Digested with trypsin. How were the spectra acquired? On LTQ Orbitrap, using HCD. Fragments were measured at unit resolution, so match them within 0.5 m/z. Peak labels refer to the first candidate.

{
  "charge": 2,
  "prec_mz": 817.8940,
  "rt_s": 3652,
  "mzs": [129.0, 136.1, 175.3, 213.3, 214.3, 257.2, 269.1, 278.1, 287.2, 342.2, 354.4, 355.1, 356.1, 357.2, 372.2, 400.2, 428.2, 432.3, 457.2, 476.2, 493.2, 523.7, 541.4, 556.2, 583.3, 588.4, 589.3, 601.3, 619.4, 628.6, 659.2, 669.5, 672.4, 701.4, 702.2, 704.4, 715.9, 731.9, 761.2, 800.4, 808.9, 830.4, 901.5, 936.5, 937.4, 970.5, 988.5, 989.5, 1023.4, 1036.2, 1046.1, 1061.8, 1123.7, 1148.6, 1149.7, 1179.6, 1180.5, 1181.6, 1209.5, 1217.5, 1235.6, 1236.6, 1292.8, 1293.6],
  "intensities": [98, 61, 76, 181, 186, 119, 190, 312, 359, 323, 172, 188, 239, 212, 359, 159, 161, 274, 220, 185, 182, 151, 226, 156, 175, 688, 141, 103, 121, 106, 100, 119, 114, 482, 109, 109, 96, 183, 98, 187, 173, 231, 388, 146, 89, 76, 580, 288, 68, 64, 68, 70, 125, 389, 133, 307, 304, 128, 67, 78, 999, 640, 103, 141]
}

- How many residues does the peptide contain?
  Peptide length = 17 residues.

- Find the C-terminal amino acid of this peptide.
  Arginine, symbol R.

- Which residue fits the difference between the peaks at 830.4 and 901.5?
  Subtraction gives 71.1, which matches the residue mass of alanine (A) (71.0).

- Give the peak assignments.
  175.3 = y1 +R | 432.3 = y4 +GVT | 588.4 = y6 +GV | 701.4 = y7 +I | 830.4 = y8 +E | 901.5 = y9 +A | 988.5 = y10 +S | 1148.6 = y11 +C[Carbamidomethyl] | 1235.6 = y12 +S | 731.9 = y15^2 +GGI | 287.2 = b4 | 400.2 = b5 +I | 970.5 = y10-H2O | 1217.5 = y12-H2O | 269.1 = b4-H2O | 372.2 = a5 | 808.9 = precursor-H2O^2 | 589.3 = y6 13C | 989.5 = y10 13C | 1149.7 = y11 13C | 1236.6 = y12 13C

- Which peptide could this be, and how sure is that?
  1. GDGGISC[Carbamidomethyl]SAEIGVGVTR: 99%

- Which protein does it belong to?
  Fibrillin-2b isoform X2 (fbn2b, A0AC58IF03), residues 1547 to 1563; number of other genes with the same peptide: 1.

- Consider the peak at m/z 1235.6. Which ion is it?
  Identity of m/z 1235.6: y12 - the last 12 residues (SCSAEIGVGVTR), charge 1+.